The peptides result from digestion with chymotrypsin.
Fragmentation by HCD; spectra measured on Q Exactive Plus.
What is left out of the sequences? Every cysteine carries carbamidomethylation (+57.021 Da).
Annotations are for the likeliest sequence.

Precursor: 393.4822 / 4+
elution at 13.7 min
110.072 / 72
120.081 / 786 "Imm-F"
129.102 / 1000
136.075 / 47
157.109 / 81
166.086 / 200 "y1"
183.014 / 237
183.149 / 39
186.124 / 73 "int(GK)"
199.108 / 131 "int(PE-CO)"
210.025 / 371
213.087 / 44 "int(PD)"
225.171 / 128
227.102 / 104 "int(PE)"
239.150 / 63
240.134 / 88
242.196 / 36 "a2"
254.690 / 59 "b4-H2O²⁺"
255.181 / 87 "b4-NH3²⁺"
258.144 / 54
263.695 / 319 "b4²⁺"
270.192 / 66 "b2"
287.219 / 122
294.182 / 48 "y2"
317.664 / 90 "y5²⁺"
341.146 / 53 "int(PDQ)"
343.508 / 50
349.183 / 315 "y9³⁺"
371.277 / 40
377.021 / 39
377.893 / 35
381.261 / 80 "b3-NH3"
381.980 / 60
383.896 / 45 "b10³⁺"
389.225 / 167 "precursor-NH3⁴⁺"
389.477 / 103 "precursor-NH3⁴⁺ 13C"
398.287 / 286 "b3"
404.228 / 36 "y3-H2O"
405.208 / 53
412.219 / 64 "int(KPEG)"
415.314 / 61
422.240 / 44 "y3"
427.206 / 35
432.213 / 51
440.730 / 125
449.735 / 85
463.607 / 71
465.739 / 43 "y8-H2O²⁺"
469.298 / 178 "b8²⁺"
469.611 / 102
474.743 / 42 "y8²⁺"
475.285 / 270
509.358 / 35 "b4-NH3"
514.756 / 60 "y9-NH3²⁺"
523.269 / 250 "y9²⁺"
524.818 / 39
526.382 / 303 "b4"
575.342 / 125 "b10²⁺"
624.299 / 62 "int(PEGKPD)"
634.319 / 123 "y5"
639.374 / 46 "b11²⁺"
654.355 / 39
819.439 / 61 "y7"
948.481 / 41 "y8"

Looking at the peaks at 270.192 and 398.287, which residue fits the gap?
Delta = 128.095; match: lysine (K) (residue mass 128.095).

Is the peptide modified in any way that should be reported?
No.

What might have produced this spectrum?
RIKKPEGKPDQKF
Est. probability: 99%

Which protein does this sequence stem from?
Matrin-3 (MATR3, P43243), residues 476 to 488.